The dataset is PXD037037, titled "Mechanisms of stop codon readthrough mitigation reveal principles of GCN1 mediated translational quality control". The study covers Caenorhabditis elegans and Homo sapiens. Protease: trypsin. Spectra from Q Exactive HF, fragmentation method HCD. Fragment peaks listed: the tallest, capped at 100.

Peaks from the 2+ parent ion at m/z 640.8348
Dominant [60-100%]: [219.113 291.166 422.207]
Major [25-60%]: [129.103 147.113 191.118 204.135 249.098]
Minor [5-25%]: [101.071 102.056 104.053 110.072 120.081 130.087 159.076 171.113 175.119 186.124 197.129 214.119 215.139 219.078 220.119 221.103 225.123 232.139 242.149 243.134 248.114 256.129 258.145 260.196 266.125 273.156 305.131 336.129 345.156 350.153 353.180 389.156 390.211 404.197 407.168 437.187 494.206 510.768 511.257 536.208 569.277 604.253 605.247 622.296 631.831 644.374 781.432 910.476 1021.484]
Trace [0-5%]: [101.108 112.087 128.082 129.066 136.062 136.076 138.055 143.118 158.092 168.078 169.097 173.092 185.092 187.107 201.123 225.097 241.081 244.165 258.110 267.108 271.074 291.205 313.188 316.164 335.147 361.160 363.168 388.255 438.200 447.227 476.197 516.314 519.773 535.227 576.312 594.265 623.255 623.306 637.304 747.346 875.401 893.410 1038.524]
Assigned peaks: Q immonium 101.071, K immonium 101.108, a1 102.056, H immonium 110.072, y1-H2O 129.103, y1-NH3 130.087, y1 147.113, a2 215.139, b2-H2O 225.123, b2 243.134, y2 260.196, b3-H2O 353.180, y3 388.255, b7-H2O 2+ 438.200, y7-NH3 2+ 447.227, y8-H2O 2+ 510.768, y8-NH3 2+ 511.257, y4 516.314, y8 2+ 519.773, y9 2+ 576.312, p-H2O 2+ 631.831, y5 644.374, b6-H2O 747.346, y6 781.432, b7-H2O 875.401, b7 893.410, y7 910.476, y8 1038.524
Peptide call: ELQEHQQQLK - almost certain, 99%
Elemental formula: C54H89N17O19; Precursor error: +2.3 ppm; Intensity explained: 28%; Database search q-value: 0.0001; Measured neutral mass: 1279.655 Da